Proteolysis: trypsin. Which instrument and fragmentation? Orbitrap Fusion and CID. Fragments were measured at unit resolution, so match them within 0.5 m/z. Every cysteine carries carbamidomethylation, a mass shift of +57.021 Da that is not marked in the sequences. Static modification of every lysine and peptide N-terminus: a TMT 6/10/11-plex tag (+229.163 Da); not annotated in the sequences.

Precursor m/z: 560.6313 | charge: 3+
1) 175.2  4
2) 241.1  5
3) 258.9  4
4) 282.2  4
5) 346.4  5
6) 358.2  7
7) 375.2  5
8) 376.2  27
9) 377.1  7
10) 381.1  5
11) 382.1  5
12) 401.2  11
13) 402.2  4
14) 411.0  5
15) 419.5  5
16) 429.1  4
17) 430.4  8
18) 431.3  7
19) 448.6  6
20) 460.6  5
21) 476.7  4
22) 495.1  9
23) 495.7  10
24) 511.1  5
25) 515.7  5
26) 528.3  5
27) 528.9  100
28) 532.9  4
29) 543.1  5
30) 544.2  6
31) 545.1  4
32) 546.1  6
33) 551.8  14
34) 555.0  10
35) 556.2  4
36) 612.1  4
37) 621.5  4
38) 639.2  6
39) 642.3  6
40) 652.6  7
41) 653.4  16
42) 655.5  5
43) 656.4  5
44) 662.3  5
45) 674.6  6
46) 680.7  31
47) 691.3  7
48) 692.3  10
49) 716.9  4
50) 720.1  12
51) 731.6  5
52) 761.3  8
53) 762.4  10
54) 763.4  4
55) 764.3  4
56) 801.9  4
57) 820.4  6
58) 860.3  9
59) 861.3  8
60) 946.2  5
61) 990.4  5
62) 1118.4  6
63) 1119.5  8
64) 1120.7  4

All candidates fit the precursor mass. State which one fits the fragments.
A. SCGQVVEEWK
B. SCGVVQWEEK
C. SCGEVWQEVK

SCGQVVEEWK, option A. Matched b and y ions by option: 11 for A, 4 for B and 2 for C.

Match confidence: high
Ion assignments: y1 376.2 | y3 691.3 | y4 820.4 | b4 662.3 | b5 761.3 | b5++ 381.1 | b6 860.3 | b7++ 495.7 | b8 1118.4 | y1-H2O 358.2 | y2-H2O 544.2 | prec-H2O+++ 555.0 | y1 isotope 377.1